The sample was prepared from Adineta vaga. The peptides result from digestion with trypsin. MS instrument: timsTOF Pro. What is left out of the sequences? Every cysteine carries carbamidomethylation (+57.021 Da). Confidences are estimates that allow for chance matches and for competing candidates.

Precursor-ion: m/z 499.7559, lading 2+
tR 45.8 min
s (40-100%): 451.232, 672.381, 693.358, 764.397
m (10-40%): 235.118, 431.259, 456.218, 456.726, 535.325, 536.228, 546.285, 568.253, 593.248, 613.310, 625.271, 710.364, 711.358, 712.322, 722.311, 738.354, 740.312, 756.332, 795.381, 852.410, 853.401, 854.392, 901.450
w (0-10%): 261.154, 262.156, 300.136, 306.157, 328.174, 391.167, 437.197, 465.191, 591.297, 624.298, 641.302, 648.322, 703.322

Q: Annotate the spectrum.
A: {"261.154": "y2", "431.259": "y4", "546.285": "y5", "693.358": "y6", "764.397": "y7", "901.450": "y8", "451.232": "y8^2", "235.118": "b2", "306.157": "b3", "568.253": "b5", "625.271": "b6", "738.354": "b7", "852.410": "b8", "710.364": "a7"}

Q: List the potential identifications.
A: PHAFDGLNK
Posterior probability: 99%

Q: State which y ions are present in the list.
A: y2, y4, y5, y6, y7 and y8.

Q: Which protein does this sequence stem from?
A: Uncharacterized protein (XAT740_LOCUS20247, A0A814RV04, Adineta ricciae), residues 291 to 299 (not unique: other genes encoding it, 2).

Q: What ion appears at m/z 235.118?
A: m/z 235.118 is b2: the first 2 residues (PH), charge 1+.